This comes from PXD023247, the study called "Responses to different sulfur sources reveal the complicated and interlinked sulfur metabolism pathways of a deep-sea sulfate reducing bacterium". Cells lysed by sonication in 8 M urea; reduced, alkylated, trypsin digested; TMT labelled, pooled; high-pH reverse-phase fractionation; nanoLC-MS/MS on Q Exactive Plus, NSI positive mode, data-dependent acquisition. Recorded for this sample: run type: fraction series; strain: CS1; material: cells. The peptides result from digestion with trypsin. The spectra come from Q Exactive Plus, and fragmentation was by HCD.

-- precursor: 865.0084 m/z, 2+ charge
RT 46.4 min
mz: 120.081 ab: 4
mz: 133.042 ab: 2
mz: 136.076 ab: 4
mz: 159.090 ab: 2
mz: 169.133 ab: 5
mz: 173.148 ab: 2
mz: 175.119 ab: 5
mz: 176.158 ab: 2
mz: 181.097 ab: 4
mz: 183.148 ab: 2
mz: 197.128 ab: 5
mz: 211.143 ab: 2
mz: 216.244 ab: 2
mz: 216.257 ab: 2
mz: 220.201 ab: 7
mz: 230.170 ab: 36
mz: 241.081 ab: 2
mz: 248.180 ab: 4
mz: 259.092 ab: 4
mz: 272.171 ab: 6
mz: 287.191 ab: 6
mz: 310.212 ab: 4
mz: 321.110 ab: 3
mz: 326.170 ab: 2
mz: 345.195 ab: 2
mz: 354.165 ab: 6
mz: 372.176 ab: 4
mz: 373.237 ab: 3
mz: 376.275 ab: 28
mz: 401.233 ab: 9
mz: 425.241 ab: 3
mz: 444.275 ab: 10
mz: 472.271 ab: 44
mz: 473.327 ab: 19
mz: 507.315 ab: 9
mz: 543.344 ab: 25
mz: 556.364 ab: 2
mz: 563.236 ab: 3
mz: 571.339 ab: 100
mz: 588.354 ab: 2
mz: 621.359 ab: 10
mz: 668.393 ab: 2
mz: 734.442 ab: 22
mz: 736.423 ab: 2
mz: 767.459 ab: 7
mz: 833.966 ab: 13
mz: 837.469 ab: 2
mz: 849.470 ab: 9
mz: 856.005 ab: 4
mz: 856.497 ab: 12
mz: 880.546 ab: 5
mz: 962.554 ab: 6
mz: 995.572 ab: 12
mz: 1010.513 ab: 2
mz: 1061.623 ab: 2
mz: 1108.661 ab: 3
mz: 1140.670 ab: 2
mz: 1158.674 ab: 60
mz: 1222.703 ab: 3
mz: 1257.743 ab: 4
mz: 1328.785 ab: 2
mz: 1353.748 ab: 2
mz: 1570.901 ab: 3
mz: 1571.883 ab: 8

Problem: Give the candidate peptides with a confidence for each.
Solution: [+229.1629]-GNAVPVIDLNMK[+229.1629] (near certain, 99%)

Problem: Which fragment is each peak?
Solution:
169.133,internal-VP-CO
197.128,internal-VP
230.170,cleaved tag
287.191,b1
310.212,internal-PVI
373.237,a2
376.275,y1
401.233,b2
425.241,internal-PVID
444.275,a3
472.271,b3
507.315,y2
543.344,a4
571.339,b4
621.359,y3
668.393,b5
734.442,y4
767.459,b6
849.470,y5
856.005,parent-H2O²⁺
856.497,parent-NH3²⁺
880.546,b7
962.554,y6
995.572,b8
1061.623,y7
1108.661,b9
1140.670,y8-H2O
1158.674,y8
1222.703,b10
1257.743,y9
1328.785,y10
1353.748,b11

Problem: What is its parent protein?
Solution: Chemotaxis protein CheW (E8L03_14600, A0ABX6NHG7), residues 56 to 67 (shared; other genes: 1).

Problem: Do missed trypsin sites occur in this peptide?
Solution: There are none.